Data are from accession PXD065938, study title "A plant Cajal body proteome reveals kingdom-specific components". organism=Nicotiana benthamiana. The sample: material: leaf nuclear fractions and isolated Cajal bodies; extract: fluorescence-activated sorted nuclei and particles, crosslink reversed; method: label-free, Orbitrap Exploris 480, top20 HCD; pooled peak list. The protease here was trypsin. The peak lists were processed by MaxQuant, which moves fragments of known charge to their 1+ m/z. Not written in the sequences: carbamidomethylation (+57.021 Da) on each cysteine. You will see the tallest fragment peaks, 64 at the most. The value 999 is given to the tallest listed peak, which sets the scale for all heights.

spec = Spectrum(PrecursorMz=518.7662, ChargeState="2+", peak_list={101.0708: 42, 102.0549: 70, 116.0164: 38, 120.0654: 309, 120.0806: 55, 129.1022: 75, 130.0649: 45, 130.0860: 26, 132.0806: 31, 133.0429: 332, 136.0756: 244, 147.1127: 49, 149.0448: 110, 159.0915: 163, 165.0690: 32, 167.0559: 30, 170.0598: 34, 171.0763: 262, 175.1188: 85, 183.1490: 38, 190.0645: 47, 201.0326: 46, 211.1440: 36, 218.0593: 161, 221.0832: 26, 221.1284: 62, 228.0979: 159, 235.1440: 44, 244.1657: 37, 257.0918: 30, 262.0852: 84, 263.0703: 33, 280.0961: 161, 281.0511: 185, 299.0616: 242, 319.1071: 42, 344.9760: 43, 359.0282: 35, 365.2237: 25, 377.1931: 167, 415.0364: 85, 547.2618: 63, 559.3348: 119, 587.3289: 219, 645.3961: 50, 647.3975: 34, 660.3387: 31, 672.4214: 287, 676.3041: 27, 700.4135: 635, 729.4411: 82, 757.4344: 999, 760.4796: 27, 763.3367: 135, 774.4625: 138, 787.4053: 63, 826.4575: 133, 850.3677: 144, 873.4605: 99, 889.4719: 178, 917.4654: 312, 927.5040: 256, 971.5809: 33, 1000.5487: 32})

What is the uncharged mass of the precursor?
1035.518 Da [(m/z − 1.00728) × 2].

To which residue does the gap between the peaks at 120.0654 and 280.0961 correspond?
Gap 160.0307: cysteine (C) with carbamidomethylation, residue mass 160.0306.

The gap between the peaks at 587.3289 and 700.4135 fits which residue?
The observed gap, 113.0846, agrees with the residue mass of leucine or isoleucine (L/I), 113.0841.

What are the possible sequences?
YGRPLLGCT (secure)

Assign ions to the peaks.
y1 at 120.0654, y2 at 280.0961, y6 at 660.3387, y8 at 873.4605, b3 at 377.1931, b5 at 587.3289, b6 at 700.4135, b7 at 757.4344, b8 at 917.4654, y1-H2O at 102.0549, y2-H2O at 262.0852, y3-H2O at 319.1071, a5 at 559.3348, a6 at 672.4214, a7 at 729.4411, a8 at 889.4719, int(PL-CO) at 183.1490, int(GC-CO) at 190.0645, int(PL) at 211.1440, int(GC) at 218.0593, imm. C(cam) at 133.0429, imm. Y at 136.0756

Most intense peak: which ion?
The signal at m/z 757.4344 is annotated b7: the first 7 residues (YGRPLLG), charge 1+.